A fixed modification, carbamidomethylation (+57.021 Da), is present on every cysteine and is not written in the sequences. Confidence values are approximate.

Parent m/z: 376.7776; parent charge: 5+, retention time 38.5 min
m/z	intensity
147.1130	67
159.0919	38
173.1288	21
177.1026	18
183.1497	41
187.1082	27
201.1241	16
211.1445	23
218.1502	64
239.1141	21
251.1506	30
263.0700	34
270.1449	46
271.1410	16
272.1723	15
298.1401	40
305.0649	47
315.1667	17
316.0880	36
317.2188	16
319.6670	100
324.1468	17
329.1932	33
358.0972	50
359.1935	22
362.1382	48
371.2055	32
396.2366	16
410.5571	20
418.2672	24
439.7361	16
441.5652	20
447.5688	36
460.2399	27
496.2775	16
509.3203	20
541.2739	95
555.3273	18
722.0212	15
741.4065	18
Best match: M[Oxidation]DVCETHLHWHTVAK
Chance of being right: 99%
Not ruled out: none found
Modified residues: oxidation on M1
Error: +0.6 ppm
Explained intensity: 37%
Bond coverage: 11 of 14
Protein: Amyloid-beta precursor protein (App, P12023)
Residues: 141-155
Taxon: Mus musculus
Order taken from the database: M1-D2, C4-E5, T6-H7
Marked peaks: y1 (147.1130); y2 (218.1502); y3 (317.2188); y4 (418.2672); y5 (555.3273); y6 (741.4065); y6^2+ (371.2055); y7^2+ (439.7361); y8^2+ (496.2775); y10^3+ (410.5571); b2 (263.0700); b3 (362.1382); y2-NH3 (201.1241); b3-CH4SO (298.1401); imm W (159.0919)

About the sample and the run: Organism: Mus musculus. The study tests how amyloid pathology in the 5xFAD Alzheimer's disease mouse model changes the cerebrospinal fluid proteome, using an improved CSF collection method. CSF from 7-month-old 5xFAD mice and wild-type littermates (n = 5 each) was analysed by label-free LC-MS/MS with both data-dependent and data-independent acquisition. The sample: material: cerebrospinal fluid. Proteins were cut into peptides with trypsin. Run on Q Exactive HF, fragmented with HCD.